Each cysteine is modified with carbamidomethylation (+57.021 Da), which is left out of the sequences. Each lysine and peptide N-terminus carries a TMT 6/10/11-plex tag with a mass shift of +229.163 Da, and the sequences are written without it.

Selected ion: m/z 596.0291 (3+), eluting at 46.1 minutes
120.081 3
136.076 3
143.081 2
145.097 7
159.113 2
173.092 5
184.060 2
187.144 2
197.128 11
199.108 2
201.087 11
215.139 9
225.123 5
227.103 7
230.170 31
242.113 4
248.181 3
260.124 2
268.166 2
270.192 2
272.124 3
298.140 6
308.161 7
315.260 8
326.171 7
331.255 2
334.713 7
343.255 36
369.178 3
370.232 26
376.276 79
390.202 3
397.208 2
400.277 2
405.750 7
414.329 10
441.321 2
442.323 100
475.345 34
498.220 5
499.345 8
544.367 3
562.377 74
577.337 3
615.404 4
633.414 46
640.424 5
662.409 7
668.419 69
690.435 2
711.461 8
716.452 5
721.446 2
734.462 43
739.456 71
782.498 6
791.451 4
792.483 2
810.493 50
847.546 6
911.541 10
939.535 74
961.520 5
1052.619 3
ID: LVPEAAEITASVK - very strong
Theoretical neutral mass: 1785.0653 Da
Intensity explained: 89%
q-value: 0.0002
Protein match: Protein RUFY3 (Rufy3, Q5FVJ0)
Organism: Rattus norvegicus
Measured neutral mass: 1785.065 Da
Order taken from the database: P3-E4
What each peak is: int(AA) = 143.08 | int(TA-CO) = 145.10 | int(TA) = 173.09 | int(IT-CO) = 187.14 | int(VP) = 197.13 | int(PE-CO) = 199.11 | int(EA) = 201.09 | int(IT) = 215.14 | int(PE) = 227.10 | whole tag = 230.17 | int(TAS-H2O) = 242.11 | int(TAS) = 260.12 | int(EAA) = 272.12 | int(PEA) = 298.14 | int(VPE-H2O) = 308.16 | a1 = 315.26 | int(VPE) = 326.17 | b1 = 343.26 | int(PEAA) = 369.18 | y1 = 376.28 | int(VPEA) = 397.21 | a2 = 414.33 | b2 = 442.32 | y2 = 475.35 | int(PEAAE) = 498.22 | y3-H2O = 544.37 | y3 = 562.38 | y4-H2O = 615.40 | y4 = 633.41 | a4 = 640.42 | b4 = 668.42 | a5 = 711.46 | y5-H2O = 716.45 | b5-H2O = 721.45 | y5 = 734.46 | b5 = 739.46 | a6 = 782.50 | b6-H2O = 792.48 | b6 = 810.49 | y6 = 847.55 | a7 = 911.54 | b7 = 939.54 | b8 = 1052.62

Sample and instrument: Origin (species): Rattus norvegicus. Experimental condition: material: whole brain. Protease used: trypsin. Acquired on Orbitrap Fusion with HCD.